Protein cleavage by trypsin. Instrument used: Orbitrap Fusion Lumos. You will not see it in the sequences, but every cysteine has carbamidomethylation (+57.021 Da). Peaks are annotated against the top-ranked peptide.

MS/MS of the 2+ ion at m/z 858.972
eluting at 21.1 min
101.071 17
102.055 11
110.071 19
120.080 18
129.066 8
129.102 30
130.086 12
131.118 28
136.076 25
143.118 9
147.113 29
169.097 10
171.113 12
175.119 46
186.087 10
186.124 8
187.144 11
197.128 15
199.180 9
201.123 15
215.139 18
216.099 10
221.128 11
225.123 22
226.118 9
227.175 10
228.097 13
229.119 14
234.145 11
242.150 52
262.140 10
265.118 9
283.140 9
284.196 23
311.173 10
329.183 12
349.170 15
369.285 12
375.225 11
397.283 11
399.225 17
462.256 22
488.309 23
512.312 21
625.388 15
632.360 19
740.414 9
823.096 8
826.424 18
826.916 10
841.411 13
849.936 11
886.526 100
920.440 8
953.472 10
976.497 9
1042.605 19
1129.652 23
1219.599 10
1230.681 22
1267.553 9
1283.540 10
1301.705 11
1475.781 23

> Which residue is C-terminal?
K (lysine).

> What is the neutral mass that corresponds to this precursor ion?
1715.929 Da, where the mass equals 2 times (m/z − 1.00728).

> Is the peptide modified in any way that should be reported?
Negative.

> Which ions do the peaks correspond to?
y1 147.113
y2 262.140
y3 375.225
y4 488.309
y8 886.526
y11 1129.652
b2 242.150
b3 329.183
y1-H2O 129.102
y1-NH3 130.086
b2-NH3 225.123
b3-H2O 311.173
internal-PSTI 399.225
internal-PSTIL 512.312
immonium Q 101.071

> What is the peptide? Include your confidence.
1. LQSSATSGVPSTILLDK (99%)

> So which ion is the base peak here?
Ion y8 is the peak at m/z 886.526: the last 8 residues (PSTILLDK), charge 1+.

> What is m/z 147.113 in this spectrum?
The peak at m/z 147.113 comes from y1, that is, the last residue (K), charge 1+.